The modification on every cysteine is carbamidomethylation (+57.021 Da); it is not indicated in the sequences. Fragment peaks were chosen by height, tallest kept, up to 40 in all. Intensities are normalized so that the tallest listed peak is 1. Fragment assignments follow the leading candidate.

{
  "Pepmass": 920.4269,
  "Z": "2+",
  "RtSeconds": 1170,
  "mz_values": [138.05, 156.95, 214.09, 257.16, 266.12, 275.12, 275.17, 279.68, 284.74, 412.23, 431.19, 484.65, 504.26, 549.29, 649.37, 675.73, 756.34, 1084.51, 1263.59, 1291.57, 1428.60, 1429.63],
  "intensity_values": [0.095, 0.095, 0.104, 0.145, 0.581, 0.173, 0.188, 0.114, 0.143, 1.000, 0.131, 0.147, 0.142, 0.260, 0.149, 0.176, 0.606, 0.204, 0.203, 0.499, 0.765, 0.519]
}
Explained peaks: 275.17 y2; 412.23 y3; 549.29 y4; 1084.51 y9; 504.26 b4; 756.34 b6; 1291.57 b11; 257.16 y2-H2O; 266.12 int HQ; 275.12 int HH
Shortlist:
1) AEFRHDSGYEVHHQK (probable, 90%)
Modified residues: none
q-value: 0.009
Protein match: Amyloid-beta precursor protein (APP, P05067)
Protein positions: 673-687
Termini: one end was not made by the enzyme
Order not fixed by the main ion series: A1-R4, H5-D6, S7-V11, Q14-K15

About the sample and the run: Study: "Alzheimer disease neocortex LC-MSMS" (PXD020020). Sample source (organism): Homo sapiens. Conditions of this sample: material: neocortex tissue. The digestion used trypsin. Instrument: Q Exactive (fragmentation by HCD).